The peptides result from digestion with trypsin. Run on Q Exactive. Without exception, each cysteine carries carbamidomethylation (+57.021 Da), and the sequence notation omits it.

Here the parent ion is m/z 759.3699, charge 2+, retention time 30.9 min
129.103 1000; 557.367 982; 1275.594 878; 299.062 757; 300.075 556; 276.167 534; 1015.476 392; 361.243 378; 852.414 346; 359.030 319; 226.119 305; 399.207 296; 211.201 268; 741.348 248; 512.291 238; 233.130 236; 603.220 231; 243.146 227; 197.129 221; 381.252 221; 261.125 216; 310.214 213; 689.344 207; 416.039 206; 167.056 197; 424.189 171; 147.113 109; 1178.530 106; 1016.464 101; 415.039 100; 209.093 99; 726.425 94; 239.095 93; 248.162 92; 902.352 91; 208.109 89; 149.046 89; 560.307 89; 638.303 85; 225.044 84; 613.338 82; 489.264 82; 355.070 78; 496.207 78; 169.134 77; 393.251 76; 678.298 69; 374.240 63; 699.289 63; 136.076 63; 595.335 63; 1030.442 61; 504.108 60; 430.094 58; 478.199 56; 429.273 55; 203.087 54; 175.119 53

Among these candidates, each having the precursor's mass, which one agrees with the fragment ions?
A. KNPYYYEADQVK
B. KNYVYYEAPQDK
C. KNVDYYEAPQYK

KNPYYYEADQVK, listed as A.

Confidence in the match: 99%
What each peak is: 129.103: y1-H2O, 136.076: immonium Y, 147.113: y1, 226.119: b2-NH3, 243.146: b2, 374.240: y3, 424.189: PYY internal, 489.264: y4, 560.307: y5, 638.303: y10 2+, 689.344: y6, 852.414: y7, 1015.476: y8, 1178.530: y9, 1275.594: y10